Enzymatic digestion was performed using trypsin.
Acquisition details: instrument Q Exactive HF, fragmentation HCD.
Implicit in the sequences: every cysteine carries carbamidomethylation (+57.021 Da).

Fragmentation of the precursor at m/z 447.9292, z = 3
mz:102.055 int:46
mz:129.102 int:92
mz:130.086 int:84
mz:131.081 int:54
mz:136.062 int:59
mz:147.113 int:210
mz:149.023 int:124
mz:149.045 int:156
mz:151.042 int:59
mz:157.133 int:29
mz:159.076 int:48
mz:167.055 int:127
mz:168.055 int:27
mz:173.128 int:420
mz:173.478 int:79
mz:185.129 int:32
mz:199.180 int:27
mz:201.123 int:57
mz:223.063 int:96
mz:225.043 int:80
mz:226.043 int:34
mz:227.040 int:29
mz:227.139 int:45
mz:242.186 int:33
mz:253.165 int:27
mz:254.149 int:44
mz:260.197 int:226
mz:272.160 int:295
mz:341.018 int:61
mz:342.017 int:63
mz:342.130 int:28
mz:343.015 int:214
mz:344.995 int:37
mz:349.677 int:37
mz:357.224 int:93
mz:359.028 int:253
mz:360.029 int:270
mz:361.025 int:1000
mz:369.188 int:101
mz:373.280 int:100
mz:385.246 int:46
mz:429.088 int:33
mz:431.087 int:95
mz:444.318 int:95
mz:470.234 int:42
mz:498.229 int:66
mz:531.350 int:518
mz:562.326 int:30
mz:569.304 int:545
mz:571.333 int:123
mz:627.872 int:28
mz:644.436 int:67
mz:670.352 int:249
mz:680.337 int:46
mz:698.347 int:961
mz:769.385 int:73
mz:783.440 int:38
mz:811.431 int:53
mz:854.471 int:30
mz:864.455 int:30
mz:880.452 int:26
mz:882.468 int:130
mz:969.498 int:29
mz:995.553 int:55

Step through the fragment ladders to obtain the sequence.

The precursor, m/z 447.9292 with charge state 3+, has neutral mass 1340.766 Da.

y ions read from the C-terminal end; the starting point is water plus a proton (19.018):
y1 147.113: +128.095 = K
y2 260.197: +113.084 = L/I
y3 373.280: +113.083 = L/I
y4 444.318: +71.038 = A
y5 531.350: +87.032 = S
y6 644.436: +113.086 = L/I
Difference between MH+ and the last y ion: 697.34 = a stretch of undetermined residues

For the b series, read from the N-terminus and start from a proton (1.007):
b2 201.123: +200.116 = a gap that may be L/I + S, or T + V (this step gives no order)
b3 357.224: +156.101 = R
b5 569.304: +212.080 = a gap that may be D + P (this step gives no order)
b6 698.347: +129.043 = E
b7 811.431: +113.084 = L/I
b9 969.498: +158.067 = a gap that may be A + S, or G + T (this step gives no order)
What is left from the last b ion to MH+ less water: 354.26 = a stretch of undetermined residues

Combined: <gap 200.116>R<gap 212.080>ELSALLK. These steps give only the mass of each gap. L stands for leucine or isoleucine, which have the same mass.

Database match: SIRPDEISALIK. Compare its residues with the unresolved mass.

200.116 Da is SI, whose residues add up to 200.116.
212.080 Da is PD, whose residues add up to 212.080.
The peptide's calculated mass is 1340.766 Da.

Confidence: 99%
Fragment ions:
| m/z | ion |
|---|---|
| 102.055 | Imm-E |
| 129.102 | y1-H2O |
| 130.086 | y1-NH3 |
| 131.081 | internal SA-CO |
| 147.113 | y1 |
| 157.133 | internal AL-CO |
| 159.076 | internal SA |
| 173.128 | a2 |
| 185.129 | internal AL |
| 201.123 | b2 |
| 242.186 | y2-H2O |
| 254.149 | internal ISA-H2O |
| 260.197 | y2 |
| 272.160 | internal ISA |
| 342.130 | internal PDE |
| 349.677 | b6++ |
| 357.224 | b3 |
| 369.188 | internal RPD |
| 373.280 | y3 |
| 385.246 | internal ISAL |
| 444.318 | y4 |
| 498.229 | internal RPDE |
| 531.350 | y5 |
| 562.326 | y10-H2O++ |
| 569.304 | b5 |
| 571.333 | y10++ |
| 627.872 | y11++ |
| 644.436 | y6 |
| 670.352 | a6 |
| 680.337 | b6-H2O |
| 698.347 | b6 |
| 783.440 | a7 |
| 811.431 | b7 |
| 880.452 | b8-H2O |
| 969.498 | b9 |